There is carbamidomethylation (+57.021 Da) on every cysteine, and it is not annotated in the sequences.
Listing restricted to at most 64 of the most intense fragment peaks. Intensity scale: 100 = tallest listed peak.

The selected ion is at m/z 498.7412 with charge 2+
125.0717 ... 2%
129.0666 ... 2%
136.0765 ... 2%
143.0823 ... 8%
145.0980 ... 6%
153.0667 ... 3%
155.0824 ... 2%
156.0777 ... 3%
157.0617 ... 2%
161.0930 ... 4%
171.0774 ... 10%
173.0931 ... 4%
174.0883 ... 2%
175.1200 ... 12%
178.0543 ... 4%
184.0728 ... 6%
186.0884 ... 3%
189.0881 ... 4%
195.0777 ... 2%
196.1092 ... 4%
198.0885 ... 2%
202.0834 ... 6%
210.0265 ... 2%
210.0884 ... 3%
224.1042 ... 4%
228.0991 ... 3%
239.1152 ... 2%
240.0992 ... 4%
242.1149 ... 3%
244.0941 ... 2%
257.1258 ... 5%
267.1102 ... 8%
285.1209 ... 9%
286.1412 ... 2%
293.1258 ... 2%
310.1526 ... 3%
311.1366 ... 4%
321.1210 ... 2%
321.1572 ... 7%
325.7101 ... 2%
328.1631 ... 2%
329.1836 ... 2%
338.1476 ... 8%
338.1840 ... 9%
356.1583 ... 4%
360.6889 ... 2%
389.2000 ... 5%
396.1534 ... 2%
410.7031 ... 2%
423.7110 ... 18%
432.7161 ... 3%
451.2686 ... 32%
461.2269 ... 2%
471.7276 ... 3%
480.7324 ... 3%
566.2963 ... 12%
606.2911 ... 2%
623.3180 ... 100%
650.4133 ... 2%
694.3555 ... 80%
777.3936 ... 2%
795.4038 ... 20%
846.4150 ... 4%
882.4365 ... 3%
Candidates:
* GGSTAGDIYR	99%
Modifications: none | Theoretical neutral mass: 995.4672 Da | Mass error: +0.6 ppm | Share of listed intensity explained: 73% | Observed mass: 995.468 Da | Stretches of unproven order: none
Peak labels:
129.0666 → internal AG
136.0765 → Y immonium
145.0980 → internal TA-28
155.0824 → internal TA-18
161.0930 → internal ST-28
171.0774 → internal ST-18
173.0931 → internal TA
174.0883 → a(3)
175.1200 → y(1)
184.0728 → b(3)-18
189.0881 → internal ST
202.0834 → b(3)
244.0941 → internal AGD
285.1209 → b(4)-18
286.1412 → internal GDI
321.1572 → y(2)-17
338.1840 → y(2)
356.1583 → b(5)-18
389.2000 → y(7)-18^2
432.7161 → y(8)-18^2
451.2686 → y(3)
461.2269 → y(9)-18^2
566.2963 → y(4)
606.2911 → y(5)-17
623.3180 → y(5)
694.3555 → y(6)
777.3936 → y(7)-18
795.4038 → y(7)
882.4365 → y(8)

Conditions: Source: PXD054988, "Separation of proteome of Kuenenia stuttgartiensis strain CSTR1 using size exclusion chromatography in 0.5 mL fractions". The specimen is from Candidatus Kuenenia stuttgartensis. Sample details: run type: fraction series; strain: CSTR1; material: cell extract; extract: size exclusion fraction F4 (0.5 mL); fraction: F4. Proteins were digested with trypsin. Instrument: Orbitrap Fusion (fragmentation by HCD).